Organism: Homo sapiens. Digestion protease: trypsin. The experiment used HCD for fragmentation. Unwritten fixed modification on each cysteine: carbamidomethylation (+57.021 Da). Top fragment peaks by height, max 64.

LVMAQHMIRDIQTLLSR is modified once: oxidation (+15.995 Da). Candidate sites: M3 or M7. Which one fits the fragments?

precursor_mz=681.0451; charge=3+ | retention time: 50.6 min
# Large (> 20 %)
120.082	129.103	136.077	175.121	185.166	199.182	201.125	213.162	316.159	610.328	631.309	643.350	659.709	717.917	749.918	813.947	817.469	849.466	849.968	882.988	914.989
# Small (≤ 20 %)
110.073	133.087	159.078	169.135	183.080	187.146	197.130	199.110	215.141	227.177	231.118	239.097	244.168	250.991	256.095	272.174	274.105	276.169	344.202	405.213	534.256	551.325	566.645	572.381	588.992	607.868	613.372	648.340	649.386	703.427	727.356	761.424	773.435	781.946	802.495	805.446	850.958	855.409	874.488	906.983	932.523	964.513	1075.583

Modification site M7, peptide LVMAQHM[+15.9949]IRDIQTLLSR. ion(s): y(12)++ at 749.918, y(13)++ at 813.947 and y(14)++ at 849.466 | fits: M7 | does not fit: M3.

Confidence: 0.99
What each peak is: 914.989 [y(15)++] | 882.988 [y(15)-CH4SO++] | 185.166 [a(2)] | 610.328 [y(15)+++] | 849.968 [y(14)++ 13C] | 213.162 [b(2)] | 849.466 [y(14)++] | 749.918 [y(12)++] | 817.469 [y(14)-CH4SO++] | 717.917 [y(12)-CH4SO++] | 813.947 [y(13)++] | 659.709 [parent-CH4SO+++] | 643.350 [y(16)+++] | 175.121 [y(1)] | 781.946 [y(13)-CH4SO++] | 964.513 [y(16)++] | 566.645 [y(14)+++] | 607.868 [y(10)++] | 110.073 [imm H] | 932.523 [y(16)-CH4SO++] | 551.325 [y(9)++] | 344.202 [b(3)]